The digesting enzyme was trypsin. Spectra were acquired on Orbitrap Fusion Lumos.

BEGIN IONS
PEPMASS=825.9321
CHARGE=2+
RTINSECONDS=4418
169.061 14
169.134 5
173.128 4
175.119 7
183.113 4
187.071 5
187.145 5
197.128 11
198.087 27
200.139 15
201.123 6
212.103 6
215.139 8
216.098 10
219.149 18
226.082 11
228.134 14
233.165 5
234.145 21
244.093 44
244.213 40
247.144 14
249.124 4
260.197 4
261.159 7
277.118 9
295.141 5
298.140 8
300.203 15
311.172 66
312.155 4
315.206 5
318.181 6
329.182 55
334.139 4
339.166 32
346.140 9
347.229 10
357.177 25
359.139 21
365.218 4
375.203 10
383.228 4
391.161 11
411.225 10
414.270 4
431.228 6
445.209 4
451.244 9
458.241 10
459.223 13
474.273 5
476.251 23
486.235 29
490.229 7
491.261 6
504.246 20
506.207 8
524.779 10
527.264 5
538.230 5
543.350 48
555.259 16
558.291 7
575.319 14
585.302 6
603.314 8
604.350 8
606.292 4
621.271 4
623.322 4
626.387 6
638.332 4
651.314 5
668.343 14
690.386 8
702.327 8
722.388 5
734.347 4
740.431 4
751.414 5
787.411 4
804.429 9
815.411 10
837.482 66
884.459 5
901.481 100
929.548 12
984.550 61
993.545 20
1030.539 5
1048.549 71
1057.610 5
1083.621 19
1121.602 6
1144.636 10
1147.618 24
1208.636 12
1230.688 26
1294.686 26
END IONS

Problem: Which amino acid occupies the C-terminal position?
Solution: The residue is lysine (K).

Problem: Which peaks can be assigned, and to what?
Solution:
- y2+, 234.145
- y3+, 347.229
- y5+, 543.350
- y6+, 690.386
- y7+, 804.429
- y8+, 901.481
- y8++, 451.244
- y9+, 1048.549
- y9++, 524.779
- y10+, 1147.618
- y11+, 1294.686
- b2+, 187.071
- b3+, 244.093
- b4+, 357.177
- b5+, 504.246
- b6+, 603.314
- y6-CH4SO+, 626.387
- y7-CH4SO+, 740.431
- y8-CH4SO+, 837.482
- y8-NH3+, 884.459
- y9-CH4SO+, 984.550
- y9-H2O+, 1030.539
- y10-CH4SO+, 1083.621
- y11-CH4SO+, 1230.688
- b2-H2O+, 169.061
- b3-H2O+, 226.082
- b4-H2O+, 339.166
- b5-H2O+, 486.235
- b6-H2O+, 585.302
- a3+, 216.098
- a4+, 329.182
- a5+, 476.251
- a6+, 575.319
- GGI internal, 228.134
- GIF internal, 318.181
- PNM[Oxidation] internal, 359.139
- GGIF internal, 375.203
- VFPN internal, 458.241
- FVFP internal, 491.261
- FPNM[Oxidation] internal, 506.207
- PNM[Oxidation]PV internal, 555.259
- PNM[Oxidation]PVI internal, 668.343

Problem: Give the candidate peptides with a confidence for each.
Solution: EGGIFVFPNM[Oxidation]PVISK, confident, 99%

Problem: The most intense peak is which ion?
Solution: That peak, m/z 901.481, is y8+: the last 8 residues (PNMPVISK), charge 1+.